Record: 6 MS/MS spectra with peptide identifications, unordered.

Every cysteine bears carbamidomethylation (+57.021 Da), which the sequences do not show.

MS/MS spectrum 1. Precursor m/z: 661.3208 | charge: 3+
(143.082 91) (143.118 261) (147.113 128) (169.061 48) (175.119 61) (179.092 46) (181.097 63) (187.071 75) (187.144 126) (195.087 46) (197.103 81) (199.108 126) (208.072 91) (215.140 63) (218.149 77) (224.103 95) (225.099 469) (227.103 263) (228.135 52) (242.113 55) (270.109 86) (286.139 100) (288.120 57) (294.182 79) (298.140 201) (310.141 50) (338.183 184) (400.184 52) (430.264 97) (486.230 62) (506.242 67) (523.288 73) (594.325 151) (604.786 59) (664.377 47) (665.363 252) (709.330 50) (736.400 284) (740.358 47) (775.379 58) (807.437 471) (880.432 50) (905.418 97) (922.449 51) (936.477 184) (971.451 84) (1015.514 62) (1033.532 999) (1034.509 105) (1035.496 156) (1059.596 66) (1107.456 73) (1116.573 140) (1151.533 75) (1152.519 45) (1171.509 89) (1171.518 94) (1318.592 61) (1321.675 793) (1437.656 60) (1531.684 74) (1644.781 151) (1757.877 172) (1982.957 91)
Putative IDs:
  SHLLNVFHECEAAQQAK: 99%
Modifications: only the fixed ones | Calculated monoisotopic mass: 1980.9476 Da | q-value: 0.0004 | Organism: Verticillium dahliae
Annotated peaks: y1 = 147.113, a2 = 197.103, y2 = 218.149, b2 = 225.099, b3 = 338.183, int EAAQ = 400.184, b6 = 664.377, y12++ = 709.330, y8 = 905.418, y10 = 1171.518, y11 = 1318.592, b12 = 1437.656, y13 = 1531.684, y14 = 1644.781, y15 = 1757.877

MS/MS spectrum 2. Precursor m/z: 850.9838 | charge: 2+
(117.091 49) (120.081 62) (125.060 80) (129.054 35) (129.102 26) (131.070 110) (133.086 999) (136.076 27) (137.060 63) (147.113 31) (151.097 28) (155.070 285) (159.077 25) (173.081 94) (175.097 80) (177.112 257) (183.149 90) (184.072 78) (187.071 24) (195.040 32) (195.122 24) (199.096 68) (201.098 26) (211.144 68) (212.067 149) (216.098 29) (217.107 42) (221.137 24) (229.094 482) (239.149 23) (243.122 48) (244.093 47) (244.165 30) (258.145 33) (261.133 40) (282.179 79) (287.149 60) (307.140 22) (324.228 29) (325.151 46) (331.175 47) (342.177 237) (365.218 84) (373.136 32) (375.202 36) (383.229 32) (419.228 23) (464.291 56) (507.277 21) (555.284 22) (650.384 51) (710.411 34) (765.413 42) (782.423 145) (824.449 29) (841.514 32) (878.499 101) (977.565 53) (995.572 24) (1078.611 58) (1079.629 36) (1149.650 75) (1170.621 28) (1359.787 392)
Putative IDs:
  NNLPLATVLDSVVFAK: 99%
Modifications: none | Calculated monoisotopic mass: 1699.9509 Da | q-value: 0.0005
Annotated peaks: immonium F = 120.081, y1-H2O = 129.102, y1 = 147.113, a2 = 201.098, b2-NH3 = 212.067, b2 = 229.094, int PLA = 282.179, int LPL = 324.228, b3-NH3 = 325.151, b3 = 342.177, y3 = 365.218, int PLAT = 383.229, y4 = 464.291, y6 = 650.384, y7 = 765.413, y8 = 878.499, y9 = 977.565, y10 = 1078.611, y11 = 1149.650, y13 = 1359.787

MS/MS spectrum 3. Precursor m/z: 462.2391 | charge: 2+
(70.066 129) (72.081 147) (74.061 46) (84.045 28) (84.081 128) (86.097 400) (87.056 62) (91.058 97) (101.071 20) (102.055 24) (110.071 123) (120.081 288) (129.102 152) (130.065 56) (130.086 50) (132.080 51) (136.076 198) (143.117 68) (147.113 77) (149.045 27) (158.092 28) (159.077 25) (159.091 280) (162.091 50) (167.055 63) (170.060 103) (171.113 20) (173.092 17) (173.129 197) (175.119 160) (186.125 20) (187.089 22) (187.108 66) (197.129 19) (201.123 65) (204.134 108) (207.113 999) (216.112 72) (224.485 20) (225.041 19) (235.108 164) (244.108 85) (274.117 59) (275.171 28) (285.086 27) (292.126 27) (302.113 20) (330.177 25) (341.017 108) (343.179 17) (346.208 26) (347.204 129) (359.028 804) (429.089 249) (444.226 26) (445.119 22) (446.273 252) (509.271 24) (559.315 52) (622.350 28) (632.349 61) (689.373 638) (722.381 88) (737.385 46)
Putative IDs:
  SFGWVTAR: 99%
Modifications: none | Calculated monoisotopic mass: 922.4661 Da | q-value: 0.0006
Annotated peaks: immonium V = 72.081, immonium T = 74.061, immonium F = 120.081, y1-NH3 = 158.092, immonium W = 159.091, int TA = 173.092, int VT-CO = 173.129, y1 = 175.119, int VT = 201.123, a2 = 207.113, int GW-CO = 216.112, b2 = 235.108, int GW = 244.108, b3-H2O = 274.117, b3 = 292.126, y3-NH3 = 330.177, int GWV = 343.179, y3 = 347.204, int GWVT = 444.226, y4 = 446.273, y5 = 632.349, y6 = 689.373

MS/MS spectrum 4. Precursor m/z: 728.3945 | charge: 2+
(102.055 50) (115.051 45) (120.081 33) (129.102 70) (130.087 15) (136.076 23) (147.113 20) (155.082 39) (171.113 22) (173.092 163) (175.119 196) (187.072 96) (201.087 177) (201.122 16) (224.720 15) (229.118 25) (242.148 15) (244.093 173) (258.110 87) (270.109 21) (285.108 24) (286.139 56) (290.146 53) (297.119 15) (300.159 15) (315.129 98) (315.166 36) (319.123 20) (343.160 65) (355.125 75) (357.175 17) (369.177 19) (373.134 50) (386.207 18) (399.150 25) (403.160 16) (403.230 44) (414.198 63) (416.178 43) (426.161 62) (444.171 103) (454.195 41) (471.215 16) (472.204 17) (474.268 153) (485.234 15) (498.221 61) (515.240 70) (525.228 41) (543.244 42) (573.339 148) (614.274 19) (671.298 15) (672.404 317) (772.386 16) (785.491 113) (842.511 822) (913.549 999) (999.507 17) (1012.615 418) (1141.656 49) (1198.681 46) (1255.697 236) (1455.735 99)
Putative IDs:
  AEGGEVAGIVVALDR: 99%
Modifications: none | Calculated monoisotopic mass: 1454.7729 Da | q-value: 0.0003 | Organism: Verticillium dahliae
Annotated peaks: immonium E = 102.055, int GG = 115.051, int VA = 171.113, a2 = 173.092, y1 = 175.119, int EG = 187.072, b2 = 201.087, int EV-CO = 201.122, int EV = 229.118, int AGI = 242.148, int EGG = 244.093, b3 = 258.110, int GEV = 286.139, y2 = 290.146, b4-H2O = 297.119, b4 = 315.129, int GGEV = 343.160, int GEVA = 357.175, int EGGE = 373.134, y3-NH3 = 386.207, y3 = 403.230, a5 = 416.178, b5-H2O = 426.161, b5 = 444.171, y4 = 474.268, b6-H2O = 525.228, b6 = 543.244, y5 = 573.339, b7 = 614.274, b8 = 671.298, y6 = 672.404, y7 = 785.491, y8 = 842.511, y9 = 913.549, y10 = 1012.615, y11 = 1141.656, y12 = 1198.681, y13 = 1255.697

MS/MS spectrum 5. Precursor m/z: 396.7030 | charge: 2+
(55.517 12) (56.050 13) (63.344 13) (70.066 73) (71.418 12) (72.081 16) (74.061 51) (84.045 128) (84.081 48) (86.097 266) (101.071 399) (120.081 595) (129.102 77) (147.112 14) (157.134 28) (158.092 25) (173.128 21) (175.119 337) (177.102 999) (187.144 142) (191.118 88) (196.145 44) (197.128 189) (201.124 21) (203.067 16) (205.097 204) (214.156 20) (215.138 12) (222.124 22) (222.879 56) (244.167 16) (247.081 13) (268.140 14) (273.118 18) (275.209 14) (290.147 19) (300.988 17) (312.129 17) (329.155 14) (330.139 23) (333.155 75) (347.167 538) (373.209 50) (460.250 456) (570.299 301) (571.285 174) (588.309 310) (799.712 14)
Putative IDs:
  GFQIGDR: 99%
Modifications: none | Calculated monoisotopic mass: 791.3926 Da | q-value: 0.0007 | Organism: Verticillium dahliae
Annotated peaks: immonium Q-NH3 = 84.045, immonium L/I = 86.097, immonium Q = 101.071, immonium F = 120.081, y1-NH3 = 158.092, y1 = 175.119, a2 = 177.102, b2 = 205.097, y2-NH3 = 273.118, y2 = 290.147, y3-H2O = 329.155, y3-NH3 = 330.139, b3 = 333.155, y3 = 347.167, y4 = 460.250, y5-H2O = 570.299, y5-NH3 = 571.285, y5 = 588.309

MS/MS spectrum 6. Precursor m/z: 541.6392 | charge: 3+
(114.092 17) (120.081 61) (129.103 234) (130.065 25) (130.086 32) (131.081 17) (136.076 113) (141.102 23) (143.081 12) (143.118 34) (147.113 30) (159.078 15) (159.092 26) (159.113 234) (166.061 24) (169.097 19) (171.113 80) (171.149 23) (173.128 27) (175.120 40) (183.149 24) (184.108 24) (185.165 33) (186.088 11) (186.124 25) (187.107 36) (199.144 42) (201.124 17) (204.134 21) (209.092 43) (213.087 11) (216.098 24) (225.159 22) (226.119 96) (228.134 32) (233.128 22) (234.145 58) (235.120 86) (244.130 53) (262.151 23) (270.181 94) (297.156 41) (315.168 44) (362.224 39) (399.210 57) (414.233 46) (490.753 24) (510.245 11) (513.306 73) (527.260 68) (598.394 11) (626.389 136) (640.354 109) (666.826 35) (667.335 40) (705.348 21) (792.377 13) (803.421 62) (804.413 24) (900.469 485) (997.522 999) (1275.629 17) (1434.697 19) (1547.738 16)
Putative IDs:
  DKAVVLPPYLQHSR: 99%
Modifications: none | Calculated monoisotopic mass: 1621.8940 Da | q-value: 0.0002
Annotated peaks: immonium Y = 136.076, int AV-CO = 143.118, int AV = 171.113, int VV-CO = 171.149, y1 = 175.120, int VV = 199.144, b2-H2O = 226.119, b2 = 244.130, y2 = 262.151, int AVV = 270.181, b3-H2O = 297.156, b3 = 315.168, b7++ = 362.224, y3 = 399.210, b4 = 414.233, y8-NH3++ = 490.753, y4-NH3 = 510.245, b5 = 513.306, a6 = 598.394, b6 = 626.389, y5 = 640.354, y6 = 803.421, y7 = 900.469, y8 = 997.522

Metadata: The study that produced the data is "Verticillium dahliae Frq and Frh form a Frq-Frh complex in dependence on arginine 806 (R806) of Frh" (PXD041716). Taxonomy: Verticillium dahliae JR2. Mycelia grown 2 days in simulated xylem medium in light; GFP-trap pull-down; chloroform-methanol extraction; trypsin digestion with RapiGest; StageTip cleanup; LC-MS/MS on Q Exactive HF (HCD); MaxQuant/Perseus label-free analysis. The sample was digested using trypsin. Acquired on Q Exactive HF. The peak lists were processed by MaxQuant, which moves fragments of known charge to their 1+ m/z.